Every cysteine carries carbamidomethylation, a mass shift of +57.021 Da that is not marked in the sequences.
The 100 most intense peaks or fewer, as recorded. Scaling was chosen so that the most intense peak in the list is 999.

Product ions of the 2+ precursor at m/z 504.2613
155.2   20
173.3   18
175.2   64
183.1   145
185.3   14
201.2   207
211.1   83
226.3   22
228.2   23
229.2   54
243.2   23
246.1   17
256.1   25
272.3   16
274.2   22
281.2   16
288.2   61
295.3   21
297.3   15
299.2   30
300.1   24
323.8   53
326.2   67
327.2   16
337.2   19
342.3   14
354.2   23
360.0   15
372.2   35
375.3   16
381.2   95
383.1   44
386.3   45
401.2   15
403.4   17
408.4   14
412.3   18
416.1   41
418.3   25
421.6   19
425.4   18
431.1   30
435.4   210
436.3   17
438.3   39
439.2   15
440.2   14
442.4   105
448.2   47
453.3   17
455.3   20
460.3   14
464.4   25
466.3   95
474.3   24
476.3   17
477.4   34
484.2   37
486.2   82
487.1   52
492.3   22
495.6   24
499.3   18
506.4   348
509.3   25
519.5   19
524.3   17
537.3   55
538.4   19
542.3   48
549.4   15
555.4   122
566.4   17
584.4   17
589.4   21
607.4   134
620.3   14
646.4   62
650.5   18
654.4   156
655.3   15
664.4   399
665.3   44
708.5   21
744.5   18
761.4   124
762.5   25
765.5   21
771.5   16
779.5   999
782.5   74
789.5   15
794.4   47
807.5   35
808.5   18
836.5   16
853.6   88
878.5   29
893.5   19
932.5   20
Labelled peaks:
m/z 175.2: y1
m/z 201.2: a2
m/z 211.1: b2-H2O
m/z 229.2: b2
m/z 288.2: y2
m/z 326.2: b3-H2O
m/z 381.2: y7-H2O++
m/z 383.1: b4-H2O
m/z 418.3: y3-NH3
m/z 435.4: y3
m/z 436.3: y3 13C
m/z 484.2: b5-H2O
m/z 506.4: y4
m/z 555.4: b6-H2O
m/z 589.4: y5-H2O
m/z 607.4: y5
m/z 646.4: y6-H2O
m/z 664.4: y6
m/z 665.3: y6 13C
m/z 761.4: y7-H2O
m/z 762.5: y7-H2O 13C
m/z 779.5: y7
m/z 878.5: y8
Rank 1: EVDGTAFIR, probability 99%
Molecular formula: C44H70N12O15 | Monoisotopic mass: 1006.5084 Da | Precursor error: -0.3 ppm | Bonds covered: 8 of 8 | Order not shown by the fragments: none

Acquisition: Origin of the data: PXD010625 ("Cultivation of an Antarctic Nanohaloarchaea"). Digest: trypsin. The peptides were measured on Orbitrap Fusion Lumos. The fragment scans are low resolution (about ±0.5 m/z).